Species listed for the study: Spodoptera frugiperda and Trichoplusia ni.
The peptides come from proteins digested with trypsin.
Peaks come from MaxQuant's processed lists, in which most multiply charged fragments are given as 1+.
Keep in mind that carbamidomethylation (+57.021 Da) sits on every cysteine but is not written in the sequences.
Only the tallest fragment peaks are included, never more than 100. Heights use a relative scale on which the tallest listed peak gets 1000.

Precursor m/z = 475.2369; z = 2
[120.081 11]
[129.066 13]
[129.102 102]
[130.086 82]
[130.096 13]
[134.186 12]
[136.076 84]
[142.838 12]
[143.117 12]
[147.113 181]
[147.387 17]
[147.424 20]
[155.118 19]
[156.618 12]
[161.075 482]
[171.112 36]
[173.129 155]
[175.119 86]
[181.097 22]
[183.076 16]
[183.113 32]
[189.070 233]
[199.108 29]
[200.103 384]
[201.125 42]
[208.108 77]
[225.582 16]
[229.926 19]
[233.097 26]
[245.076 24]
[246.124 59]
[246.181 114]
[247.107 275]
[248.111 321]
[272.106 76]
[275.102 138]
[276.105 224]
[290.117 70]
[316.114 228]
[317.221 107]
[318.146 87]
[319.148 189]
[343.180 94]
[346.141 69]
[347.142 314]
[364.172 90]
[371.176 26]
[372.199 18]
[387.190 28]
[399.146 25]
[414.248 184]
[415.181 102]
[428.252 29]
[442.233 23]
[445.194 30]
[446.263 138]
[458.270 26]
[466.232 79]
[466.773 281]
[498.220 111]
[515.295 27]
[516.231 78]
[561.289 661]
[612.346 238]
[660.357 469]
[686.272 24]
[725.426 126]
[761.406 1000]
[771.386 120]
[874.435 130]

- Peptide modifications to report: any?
  No, none to report.

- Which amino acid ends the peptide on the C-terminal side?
  Lysine, K.

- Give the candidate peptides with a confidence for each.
  GMTVDEAVK (firm, 99%)

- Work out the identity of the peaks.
  761.406 y7, 561.289 y5, 161.075 a2, 660.357 y6, 189.070 b2, 316.114 internal DEA, 147.113 y1, 173.129 internal TV-28, 446.263 y4, 874.435 y8-18, 246.181 y2, 317.221 y3, 415.181 internal VDEA, 129.102 y1-18, 130.086 y1-17, 466.232 prec-18(2+), 272.106 b3-18, 290.117 b3, 201.125 internal TV, 171.112 internal AV, 183.113 internal TV-18, 445.194 internal TVDE, 428.252 y4-18, 371.176 b4-18, 233.097 internal MT, 245.076 internal DE, 372.199 y7-18(2+), 143.117 internal AV-28

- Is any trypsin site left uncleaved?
  None present.